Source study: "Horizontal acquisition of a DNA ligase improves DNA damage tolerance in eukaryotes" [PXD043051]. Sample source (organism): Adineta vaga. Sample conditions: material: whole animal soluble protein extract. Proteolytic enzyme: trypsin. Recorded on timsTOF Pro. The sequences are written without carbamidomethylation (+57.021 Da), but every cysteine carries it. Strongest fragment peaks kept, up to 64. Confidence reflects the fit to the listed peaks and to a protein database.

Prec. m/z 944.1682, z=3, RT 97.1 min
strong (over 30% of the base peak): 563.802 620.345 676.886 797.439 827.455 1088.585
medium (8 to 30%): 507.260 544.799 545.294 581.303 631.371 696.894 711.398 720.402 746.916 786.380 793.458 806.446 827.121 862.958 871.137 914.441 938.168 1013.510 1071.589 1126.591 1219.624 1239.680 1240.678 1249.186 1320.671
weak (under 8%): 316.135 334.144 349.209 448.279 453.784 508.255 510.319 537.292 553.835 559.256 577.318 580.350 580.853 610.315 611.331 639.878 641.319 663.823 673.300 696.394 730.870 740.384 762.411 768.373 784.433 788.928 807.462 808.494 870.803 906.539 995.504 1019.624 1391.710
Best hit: TTMPQNIQVILLSATMPSDVLEVTTK
Chance of being right: 0.99
Mods: none
Molecular formula: C123H212N30O41S2
Explained intensity: 40%
Bond coverage: 15 of 25
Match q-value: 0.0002
Order not fixed by the main ion series: T1-M3, P4-Q5, L12-S13, P17-L21, T24-K26
Peak identities: 316.135 = b3-H2O; 334.144 = b3; 349.209 = y3; 448.279 = y4; 544.799 = y10 2+; 559.256 = b5; 577.318 = y5; 581.303 = internal PQNIQ; 610.315 = y11 2+; 641.319 = internal PSDVLE; 673.300 = b6; 730.870 = y14-H2O 2+; 768.373 = b7-H2O; 786.380 = b7; 914.441 = b8; 938.168 = parent-H2O 3+; 995.504 = b9-H2O; 1013.510 = b9; 1088.585 = y10; 1126.591 = b10; 1219.624 = y11; 1239.680 = b11; 1240.678 = y23-NH3 2+; 1249.186 = y23 2+; 1320.671 = y12; 1391.710 = y13